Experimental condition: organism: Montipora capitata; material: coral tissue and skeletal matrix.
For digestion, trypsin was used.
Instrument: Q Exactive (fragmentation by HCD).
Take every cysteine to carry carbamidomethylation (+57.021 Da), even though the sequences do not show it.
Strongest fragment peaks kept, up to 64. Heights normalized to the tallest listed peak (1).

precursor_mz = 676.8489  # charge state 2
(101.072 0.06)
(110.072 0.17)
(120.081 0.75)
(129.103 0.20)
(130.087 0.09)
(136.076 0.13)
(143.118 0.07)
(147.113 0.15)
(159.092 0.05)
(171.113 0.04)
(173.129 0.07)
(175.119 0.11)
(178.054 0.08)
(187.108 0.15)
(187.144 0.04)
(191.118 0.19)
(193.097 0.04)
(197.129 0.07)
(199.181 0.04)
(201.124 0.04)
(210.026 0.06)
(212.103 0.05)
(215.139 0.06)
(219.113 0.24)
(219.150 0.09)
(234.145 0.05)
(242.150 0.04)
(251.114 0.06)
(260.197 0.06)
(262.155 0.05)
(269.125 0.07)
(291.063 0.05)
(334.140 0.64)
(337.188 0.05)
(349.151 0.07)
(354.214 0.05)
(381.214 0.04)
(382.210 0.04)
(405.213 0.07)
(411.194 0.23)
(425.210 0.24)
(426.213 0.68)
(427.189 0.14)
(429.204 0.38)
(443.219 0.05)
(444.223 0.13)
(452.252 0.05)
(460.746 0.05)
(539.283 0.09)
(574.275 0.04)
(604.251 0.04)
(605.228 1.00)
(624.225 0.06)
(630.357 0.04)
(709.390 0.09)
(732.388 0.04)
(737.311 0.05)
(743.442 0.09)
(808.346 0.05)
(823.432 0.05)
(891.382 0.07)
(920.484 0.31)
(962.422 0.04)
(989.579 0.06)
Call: FADVPNGLSAFSK
Posterior probability: 0.99
Modifications: none; Error: +4.5 ppm; Intensity explained: 37%; Bonds covered: 10 of 12; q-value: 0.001; Residues whose order the peaks leave open: F1-A2, G7-L8
Annotation: 120.081 [imm F]; 334.140 [b3]; 920.484 [y9]; 219.113 [b2]; 129.103 [y1-H2O]; 191.118 [a2]; 147.113 [y1]; 709.390 [y7]; 130.087 [y1-NH3]; 539.283 [y5]; 269.125 [PNG internal]; 823.432 [y8]; 452.252 [y4]; 234.145 [y2]; 460.746 [y9²⁺]; 382.210 [PNGL internal]; 381.214 [y3]